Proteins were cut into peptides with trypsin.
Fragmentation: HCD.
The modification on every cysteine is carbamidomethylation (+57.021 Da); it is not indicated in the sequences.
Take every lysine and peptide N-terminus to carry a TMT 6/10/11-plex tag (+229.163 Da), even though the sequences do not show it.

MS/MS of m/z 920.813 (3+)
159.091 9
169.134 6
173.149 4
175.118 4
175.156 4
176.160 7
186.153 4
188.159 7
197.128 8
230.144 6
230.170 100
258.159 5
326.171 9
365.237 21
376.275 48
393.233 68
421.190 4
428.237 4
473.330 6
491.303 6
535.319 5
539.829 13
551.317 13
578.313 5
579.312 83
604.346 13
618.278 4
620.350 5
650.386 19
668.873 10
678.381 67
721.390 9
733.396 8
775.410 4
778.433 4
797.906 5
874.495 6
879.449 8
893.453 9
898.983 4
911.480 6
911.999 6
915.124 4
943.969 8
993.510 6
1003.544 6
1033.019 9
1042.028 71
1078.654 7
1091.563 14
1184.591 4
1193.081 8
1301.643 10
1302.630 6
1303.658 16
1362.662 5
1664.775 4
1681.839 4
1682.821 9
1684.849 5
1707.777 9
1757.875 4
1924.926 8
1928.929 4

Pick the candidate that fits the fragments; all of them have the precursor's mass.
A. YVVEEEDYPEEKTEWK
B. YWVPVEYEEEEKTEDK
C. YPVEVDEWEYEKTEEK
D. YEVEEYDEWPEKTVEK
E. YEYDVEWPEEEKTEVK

B, which is YWVPVEYEEEEKTEDK. b and y ions that find a matching peak: 4 for A, 23 for B, 4 for C, 4 for D and 4 for E.

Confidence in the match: confident
Marked peaks:
m/z 159.091: W immonium
m/z 169.134: VP-CO internal
m/z 197.128: VP internal
m/z 230.170: tag ion
m/z 326.171: PVE internal
m/z 365.237: a1
m/z 376.275: y1
m/z 393.233: b1
m/z 491.303: y2
m/z 539.829: y5++
m/z 551.317: a2
m/z 579.312: b2
m/z 604.346: y6++
m/z 618.278: PVEYE internal
m/z 620.350: y3
m/z 650.386: a3
m/z 668.873: y7++
m/z 678.381: b3
m/z 721.390: y4
m/z 733.396: y8++
m/z 797.906: y9++
m/z 874.495: b5
m/z 879.449: y10++
m/z 915.124: prec-NH3+++
m/z 943.969: y11++
m/z 993.510: y12++
m/z 1003.544: b6
m/z 1033.019: y13-H2O++
m/z 1042.028: y13++
m/z 1078.654: y5
m/z 1091.563: y14++
m/z 1184.591: y15++
m/z 1193.081: b15++
m/z 1664.775: b11-H2O
m/z 1757.875: y10